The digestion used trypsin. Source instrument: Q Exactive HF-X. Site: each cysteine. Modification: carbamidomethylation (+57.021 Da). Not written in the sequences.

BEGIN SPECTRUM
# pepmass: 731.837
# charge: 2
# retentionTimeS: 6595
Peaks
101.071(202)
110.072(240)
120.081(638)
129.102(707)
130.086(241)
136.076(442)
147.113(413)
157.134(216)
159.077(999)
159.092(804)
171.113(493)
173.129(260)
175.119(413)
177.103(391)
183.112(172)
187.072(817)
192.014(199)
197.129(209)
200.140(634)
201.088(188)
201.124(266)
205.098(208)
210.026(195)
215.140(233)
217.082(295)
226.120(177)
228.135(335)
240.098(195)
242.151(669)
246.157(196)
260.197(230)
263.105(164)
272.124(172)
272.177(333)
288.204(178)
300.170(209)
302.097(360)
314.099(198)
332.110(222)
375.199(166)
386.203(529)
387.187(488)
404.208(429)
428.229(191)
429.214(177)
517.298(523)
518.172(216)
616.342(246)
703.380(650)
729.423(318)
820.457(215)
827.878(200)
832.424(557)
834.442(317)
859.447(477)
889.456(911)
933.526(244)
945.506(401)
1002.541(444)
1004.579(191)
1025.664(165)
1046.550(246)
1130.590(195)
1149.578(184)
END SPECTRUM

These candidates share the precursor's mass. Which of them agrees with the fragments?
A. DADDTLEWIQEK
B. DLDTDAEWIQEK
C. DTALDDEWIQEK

A

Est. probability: 0.99
Annotation: 101.071 immonium Q | 129.102 y1-H2O | 130.086 y1-NH3 | 147.113 y1 | 159.077 a2 | 159.092 immonium W | 187.072 b2 | 302.097 b3 | 314.099 int. DDT-H2O | 332.110 int. DDT | 386.203 y3-H2O | 387.187 y3-NH3 | 404.208 y3 | 428.229 int. WIQ | 429.214 int. LEW | 517.298 y4 | 518.172 b5 | 703.380 y5 | 832.424 y6 | 945.506 y7 | 1046.550 y8